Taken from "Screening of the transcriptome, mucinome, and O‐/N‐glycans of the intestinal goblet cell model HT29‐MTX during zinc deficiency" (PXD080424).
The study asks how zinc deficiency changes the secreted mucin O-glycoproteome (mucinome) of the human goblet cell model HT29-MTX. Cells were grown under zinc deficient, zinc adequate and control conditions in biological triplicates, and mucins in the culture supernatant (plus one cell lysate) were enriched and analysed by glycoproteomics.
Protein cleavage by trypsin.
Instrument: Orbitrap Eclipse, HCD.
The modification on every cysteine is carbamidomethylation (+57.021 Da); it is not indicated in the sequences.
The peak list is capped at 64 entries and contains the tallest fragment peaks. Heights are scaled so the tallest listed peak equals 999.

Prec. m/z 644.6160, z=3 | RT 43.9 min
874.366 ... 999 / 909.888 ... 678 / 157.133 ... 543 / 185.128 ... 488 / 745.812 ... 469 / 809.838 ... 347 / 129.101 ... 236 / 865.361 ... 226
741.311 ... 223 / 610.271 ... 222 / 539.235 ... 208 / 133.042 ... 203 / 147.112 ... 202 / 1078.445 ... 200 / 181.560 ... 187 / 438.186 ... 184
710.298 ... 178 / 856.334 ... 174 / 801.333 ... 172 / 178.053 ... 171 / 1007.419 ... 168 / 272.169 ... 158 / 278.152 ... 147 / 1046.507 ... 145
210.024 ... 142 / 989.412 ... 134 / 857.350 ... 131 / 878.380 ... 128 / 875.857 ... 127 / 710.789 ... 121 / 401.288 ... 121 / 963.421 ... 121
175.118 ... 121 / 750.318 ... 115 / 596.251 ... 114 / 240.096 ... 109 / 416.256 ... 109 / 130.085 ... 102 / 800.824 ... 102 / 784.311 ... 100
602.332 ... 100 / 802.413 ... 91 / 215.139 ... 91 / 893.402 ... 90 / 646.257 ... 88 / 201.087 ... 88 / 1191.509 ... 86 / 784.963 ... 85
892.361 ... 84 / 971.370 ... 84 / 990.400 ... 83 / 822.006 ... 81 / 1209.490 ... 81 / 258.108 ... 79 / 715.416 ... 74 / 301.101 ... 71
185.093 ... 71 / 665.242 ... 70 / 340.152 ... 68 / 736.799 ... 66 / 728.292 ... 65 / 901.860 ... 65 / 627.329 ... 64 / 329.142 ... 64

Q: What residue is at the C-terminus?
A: Lysine, i.e. K.

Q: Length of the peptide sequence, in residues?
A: 16 amino acid residues.

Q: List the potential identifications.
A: LAEQAERYDDMATCMK (almost certain)

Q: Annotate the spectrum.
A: y1 = 147.112, y2 = 278.152, y3 = 438.186, y4 = 539.235, y5 = 610.271, y6 = 741.311, y7 = 856.334, y8 = 971.370, y11++ = 710.298, y12++ = 745.812, y13++ = 809.838, y14++ = 874.366, y15++ = 909.888, b2 = 185.128, b10 = 1191.509, y1-H2O = 129.101, y1-NH3 = 130.085, y12-H2O++ = 736.799, y13-H2O++ = 800.824, y13-NH3++ = 801.333, y14-H2O++ = 865.361, a2 = 157.133, AE internal = 201.087, EQ internal = 258.108, imm(C(cam)) = 133.042

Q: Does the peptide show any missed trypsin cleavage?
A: The sequence shows 1: after R7.

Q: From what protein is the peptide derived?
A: 14-3-3 protein theta (YWHAQ, P27348), residues 12 to 27.

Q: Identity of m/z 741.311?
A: For m/z 741.311, the assignment is y6: the last 6 residues (MATCMK), charge 1+.

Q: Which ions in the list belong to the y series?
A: y1, y2, y3, y4, y5, y6, y7, y8, y11, y12, y13, y14 and y15.